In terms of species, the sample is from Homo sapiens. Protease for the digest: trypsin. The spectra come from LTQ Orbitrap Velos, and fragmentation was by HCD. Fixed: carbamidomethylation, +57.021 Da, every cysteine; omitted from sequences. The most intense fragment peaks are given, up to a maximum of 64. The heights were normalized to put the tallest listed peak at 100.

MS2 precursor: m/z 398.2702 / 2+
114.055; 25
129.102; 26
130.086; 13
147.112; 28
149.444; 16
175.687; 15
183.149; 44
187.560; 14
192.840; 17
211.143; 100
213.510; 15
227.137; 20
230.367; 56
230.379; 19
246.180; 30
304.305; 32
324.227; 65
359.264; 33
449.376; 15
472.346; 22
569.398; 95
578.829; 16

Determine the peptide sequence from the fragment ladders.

The precursor at m/z 398.2702, charge 2+, has a neutral mass of 794.526 Da.

y ladder (C-terminus first), start = water + proton (19.018):
y1 147.112: +128.094 = K
y2 246.180: +99.068 = V
y3 359.264: +113.084 = L/I
y4 472.346: +113.082 = L/I
y5 569.398: +97.052 = P
Between the last y ion and the whole peptide (MH+): 226.14 = an unassigned stretch

Start at 1.007 (a proton) and follow the b series from the N-terminus:
b1 114.055: +113.048 = A with the terminal +42.01
b2 227.137: +113.082 = L/I

The matched peptide is (ac)-ALPIIVK, calculated mass 794.527 Da. These steps cannot tell L from I.

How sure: 99%
Ion assignments: 114.055 is b1, 129.102 is y1-H2O, 130.086 is y1-NH3, 147.112 is y1, 227.137 is b2, 246.180 is y2, 324.227 is internal LPI, 359.264 is y3, 472.346 is y4, 569.398 is y5